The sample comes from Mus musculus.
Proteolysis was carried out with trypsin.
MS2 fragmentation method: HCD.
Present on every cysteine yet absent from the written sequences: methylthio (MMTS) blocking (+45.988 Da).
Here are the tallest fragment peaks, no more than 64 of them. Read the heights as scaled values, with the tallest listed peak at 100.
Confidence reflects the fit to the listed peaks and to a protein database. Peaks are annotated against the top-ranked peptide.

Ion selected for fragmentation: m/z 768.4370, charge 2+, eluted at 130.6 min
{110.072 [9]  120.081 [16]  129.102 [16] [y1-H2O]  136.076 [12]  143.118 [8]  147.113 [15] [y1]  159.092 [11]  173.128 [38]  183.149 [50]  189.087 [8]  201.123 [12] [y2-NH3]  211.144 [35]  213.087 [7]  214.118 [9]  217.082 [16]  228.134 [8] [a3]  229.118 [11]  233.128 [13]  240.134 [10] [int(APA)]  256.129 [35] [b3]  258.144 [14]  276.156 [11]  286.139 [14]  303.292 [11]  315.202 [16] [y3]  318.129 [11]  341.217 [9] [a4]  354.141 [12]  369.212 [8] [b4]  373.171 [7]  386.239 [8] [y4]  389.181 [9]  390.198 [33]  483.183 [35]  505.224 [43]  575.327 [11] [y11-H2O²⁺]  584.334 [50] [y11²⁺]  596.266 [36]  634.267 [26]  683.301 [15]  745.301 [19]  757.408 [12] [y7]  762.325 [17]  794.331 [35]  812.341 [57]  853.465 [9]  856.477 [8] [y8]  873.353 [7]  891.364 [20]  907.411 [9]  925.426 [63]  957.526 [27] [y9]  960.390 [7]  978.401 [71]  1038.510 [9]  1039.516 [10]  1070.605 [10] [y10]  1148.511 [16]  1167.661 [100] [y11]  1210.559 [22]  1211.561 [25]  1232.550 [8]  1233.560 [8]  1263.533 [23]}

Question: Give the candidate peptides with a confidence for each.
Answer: SAPLPLTVEELAPAK (99%)
Looks chimeric with: SEHEISEIIDGLSEQENNEK [z=3] - b2 217.082, y2 276.156, b3 354.141, y3 390.198, b4 483.183, b5 596.266, b6 683.301, b7 812.341, b8 925.426, b9 1038.510, b11 1210.559